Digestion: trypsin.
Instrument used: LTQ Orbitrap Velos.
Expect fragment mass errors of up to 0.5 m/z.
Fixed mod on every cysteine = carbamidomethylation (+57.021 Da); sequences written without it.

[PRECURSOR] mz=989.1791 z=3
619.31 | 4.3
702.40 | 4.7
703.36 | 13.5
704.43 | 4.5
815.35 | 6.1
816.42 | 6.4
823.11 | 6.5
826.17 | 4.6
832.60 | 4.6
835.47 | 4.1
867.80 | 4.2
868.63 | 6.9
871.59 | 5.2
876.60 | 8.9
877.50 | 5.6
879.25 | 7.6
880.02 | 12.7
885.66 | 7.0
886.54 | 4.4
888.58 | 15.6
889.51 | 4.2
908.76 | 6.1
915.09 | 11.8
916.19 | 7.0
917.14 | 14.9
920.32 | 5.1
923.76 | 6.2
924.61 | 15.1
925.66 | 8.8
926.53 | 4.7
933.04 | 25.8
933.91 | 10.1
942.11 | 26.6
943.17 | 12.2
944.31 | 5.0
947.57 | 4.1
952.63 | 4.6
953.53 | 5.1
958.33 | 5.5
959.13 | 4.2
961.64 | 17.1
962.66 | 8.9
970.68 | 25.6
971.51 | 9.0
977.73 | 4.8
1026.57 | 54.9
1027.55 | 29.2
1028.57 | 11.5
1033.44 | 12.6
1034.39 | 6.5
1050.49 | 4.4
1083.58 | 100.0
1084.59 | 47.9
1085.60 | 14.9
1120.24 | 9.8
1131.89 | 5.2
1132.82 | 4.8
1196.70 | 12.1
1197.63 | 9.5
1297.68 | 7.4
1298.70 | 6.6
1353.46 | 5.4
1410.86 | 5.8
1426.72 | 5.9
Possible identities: none found
Precursor neutral mass: 2964.515 Da